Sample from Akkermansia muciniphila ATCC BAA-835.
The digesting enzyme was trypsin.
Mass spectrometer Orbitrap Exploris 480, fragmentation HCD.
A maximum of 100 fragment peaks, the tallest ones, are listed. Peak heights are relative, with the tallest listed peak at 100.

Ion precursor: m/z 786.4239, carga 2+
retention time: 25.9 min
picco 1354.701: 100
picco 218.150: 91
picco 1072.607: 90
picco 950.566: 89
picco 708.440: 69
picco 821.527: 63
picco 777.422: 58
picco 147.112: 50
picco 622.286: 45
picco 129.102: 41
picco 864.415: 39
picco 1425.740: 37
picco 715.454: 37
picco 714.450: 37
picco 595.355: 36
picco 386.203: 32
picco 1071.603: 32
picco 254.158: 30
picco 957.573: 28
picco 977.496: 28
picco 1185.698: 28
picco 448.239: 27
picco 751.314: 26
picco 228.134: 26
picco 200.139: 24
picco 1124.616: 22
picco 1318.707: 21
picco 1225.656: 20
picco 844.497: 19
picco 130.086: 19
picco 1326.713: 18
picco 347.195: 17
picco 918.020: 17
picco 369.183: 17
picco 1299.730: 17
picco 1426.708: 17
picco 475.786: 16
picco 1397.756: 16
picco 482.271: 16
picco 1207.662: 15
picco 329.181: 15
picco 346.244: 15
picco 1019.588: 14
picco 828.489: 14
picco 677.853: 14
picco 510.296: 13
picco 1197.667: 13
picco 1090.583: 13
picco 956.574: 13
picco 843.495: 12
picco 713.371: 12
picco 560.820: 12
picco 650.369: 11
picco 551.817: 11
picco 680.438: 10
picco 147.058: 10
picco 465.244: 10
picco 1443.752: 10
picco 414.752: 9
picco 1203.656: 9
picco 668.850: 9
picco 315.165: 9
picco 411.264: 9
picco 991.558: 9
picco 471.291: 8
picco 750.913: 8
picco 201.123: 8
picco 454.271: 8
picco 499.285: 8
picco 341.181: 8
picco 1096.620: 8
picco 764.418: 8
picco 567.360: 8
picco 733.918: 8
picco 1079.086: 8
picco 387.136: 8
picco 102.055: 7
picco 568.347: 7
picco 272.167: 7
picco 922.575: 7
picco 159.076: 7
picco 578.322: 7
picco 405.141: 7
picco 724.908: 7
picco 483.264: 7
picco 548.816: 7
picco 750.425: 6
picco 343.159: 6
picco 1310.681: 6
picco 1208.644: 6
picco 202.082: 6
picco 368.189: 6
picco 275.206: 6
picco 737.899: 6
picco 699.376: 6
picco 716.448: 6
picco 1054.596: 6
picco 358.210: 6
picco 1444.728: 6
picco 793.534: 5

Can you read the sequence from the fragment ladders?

Precursor at m/z 786.4239 and 2+, hence neutral mass 1570.833 Da.

y series | from C-terminus | start H2O + H+ (19.018):
y1 147.112: +128.094 = K
y2 218.150: +71.038 = A
y3 347.195: +129.045 = E
y4 448.239: +101.044 = T
y 622.286: +174.047 = possibly A + C, or S + S
y 864.415: +242.129 = possibly E + L/I, or K + N
y 977.496: +113.081 = L/I
y 1090.583: +113.087 = L/I
y 1203.656: +113.073 = L/I
MH+ minus the last y ion: 368.18 = unidentified residues

b ladder, starting at 1.007 for a proton, read from the N-terminus:
b2 254.158: +253.151 = possibly P + R
b3 369.183: +115.025 = D
b4 482.271: +113.088 = L/I
b5 595.355: +113.084 = L/I
b6 708.440: +113.085 = L/I
b7 821.527: +113.087 = L/I
b8 950.566: +129.039 = E
b 1124.616: +174.050 = possibly A + C, or S + S
b 1225.656: +101.040 = T
b 1354.701: +129.045 = E
b 1425.740: +71.039 = A
Delta mass, final b ion to full peptide (MH+ minus water): 128.09 = K

These singly charged ions give only part of the sequence: [gap 253.151]DLLLLE[gap 174.050]TEAK. L = Leu or Ile.

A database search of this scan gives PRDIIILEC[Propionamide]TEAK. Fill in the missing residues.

- PR: calculated 253.154, observed 253.151
- C[Propionamide]: calculated 174.046, observed 174.050
Total: 1570.839 Da calculated, 1570.833 Da from the precursor.

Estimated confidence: 0.90
Identified fragments: 102.055: imm. E | 129.102: y1-18 | 130.086: y1-17 | 147.112: y1 | 200.139: y2-18 | 201.123: y2-17 | 218.150: y2 | 254.158: b2 | 329.181: y3-18 | 347.195: y3 | 369.183: b3 | 405.141: internal EC[Propionamide]T | 411.264: b7(2+) | 448.239: y4 | 465.244: b4-17 | 475.786: b8(2+) | 482.271: b4 | 567.360: a5 | 578.322: b5-17 | 595.355: b5 | 622.286: y5 | 668.850: b11-18(2+) | 677.853: b11(2+) | 708.440: b6 | 713.371: b12(2+) | 737.899: y12(2+) | 777.422: parent-18(2+) | 793.534: a7 | 821.527: b7 | 864.415: y7 | 922.575: a8 | 950.566: b8 | 977.496: y8 | 1090.583: y9 | 1096.620: a9 | 1124.616: b9 | 1197.667: a10 | 1203.656: y10 | 1208.644: b10-17 | 1225.656: b10 | 1326.713: a11 | 1354.701: b11 | 1425.740: b12